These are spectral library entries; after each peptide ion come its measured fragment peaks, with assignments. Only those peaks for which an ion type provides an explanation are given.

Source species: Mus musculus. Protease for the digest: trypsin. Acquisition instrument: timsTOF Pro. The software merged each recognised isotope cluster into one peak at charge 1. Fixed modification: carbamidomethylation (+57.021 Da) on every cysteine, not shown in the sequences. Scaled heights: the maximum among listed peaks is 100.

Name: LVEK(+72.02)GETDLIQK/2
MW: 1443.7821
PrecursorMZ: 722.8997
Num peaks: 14
342.203 2 b3
501.340 2 y4
516.234 1 EK(+72.02)GE internal
542.320 4 b4
599.347 2 b5
717.414 4 y6
846.453 3 y7
903.477 14 y8
944.469 1 b8
1103.598 9 y9
1170.627 2 b10
1232.642 21 y10
1331.708 5 y11
1444.791 100 precursor
Probability correct: 90%

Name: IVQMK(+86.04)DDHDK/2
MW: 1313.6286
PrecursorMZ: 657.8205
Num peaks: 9
399.195 1 y3
629.250 2 y5
649.303 2 precursor-NH3(2+)
843.383 5 y6
974.425 7 y7
1085.460 6 y8-NH3
1102.483 12 y8
1201.556 3 y9
1314.635 100 precursor
Probability correct: 90%